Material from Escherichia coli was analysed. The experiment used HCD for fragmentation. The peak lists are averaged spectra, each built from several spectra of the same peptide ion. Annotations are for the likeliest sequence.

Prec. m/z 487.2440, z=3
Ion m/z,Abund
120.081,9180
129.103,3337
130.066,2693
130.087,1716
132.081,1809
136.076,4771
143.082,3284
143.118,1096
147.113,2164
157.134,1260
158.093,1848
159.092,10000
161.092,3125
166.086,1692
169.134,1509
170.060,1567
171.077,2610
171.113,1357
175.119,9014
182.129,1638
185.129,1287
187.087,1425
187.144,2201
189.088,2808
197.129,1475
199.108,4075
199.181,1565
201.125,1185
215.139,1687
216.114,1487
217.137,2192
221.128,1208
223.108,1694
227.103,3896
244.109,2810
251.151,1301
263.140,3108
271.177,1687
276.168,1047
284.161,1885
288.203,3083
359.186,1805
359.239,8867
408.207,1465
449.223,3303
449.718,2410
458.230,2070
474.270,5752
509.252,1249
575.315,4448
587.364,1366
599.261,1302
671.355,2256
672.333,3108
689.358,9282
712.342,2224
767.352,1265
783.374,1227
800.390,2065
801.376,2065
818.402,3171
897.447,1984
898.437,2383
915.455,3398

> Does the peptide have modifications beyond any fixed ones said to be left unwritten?
The answer is no.

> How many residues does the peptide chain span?
It contains 13 residues.

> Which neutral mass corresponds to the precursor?
1458.710 Da, obtained as 3 × (m/z − 1.00728).

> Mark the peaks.
143.118: int. LG-CO | 157.134: int. AL-CO | 158.093: y1-NH3 | 159.092: immonium W | 161.092: a2 | 171.077: b2-H2O | 171.113: int. LG | 175.119: y1 | 185.129: int. AL | 187.144: int. TL-CO | 189.088: b2 | 197.129: int. TL-H2O | 199.108: int. PE-CO | 215.139: int. TL | 216.114: int. GW-CO | 227.103: int. PE | 244.109: int. GW | 271.177: y2-NH3 | 284.161: b3-H2O | 288.203: y2 | 359.239: y3 | 449.223: y8-H2O(2+) | 449.718: y8-NH3(2+) | 458.230: y8(2+) | 474.270: y4 | 575.315: y5 | 671.355: y6-H2O | 672.333: y6-NH3 | 689.358: y6 | 800.390: y7-H2O | 801.376: y7-NH3 | 818.402: y7 | 897.447: y8-H2O | 898.437: y8-NH3 | 915.455: y8

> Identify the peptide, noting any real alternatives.
STLGWPENTDALR
Assignment confidence: 0.99

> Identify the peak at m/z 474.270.
Assignment for m/z 474.270: y4, i.e. the last 4 residues (DALR), charge 1+.

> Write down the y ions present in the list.
y1, y2, y3, y4, y5, y6, y7 and y8.

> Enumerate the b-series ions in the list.
b2.

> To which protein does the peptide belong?
Valine--tRNA ligase (valS, P07118), residues 485 to 497.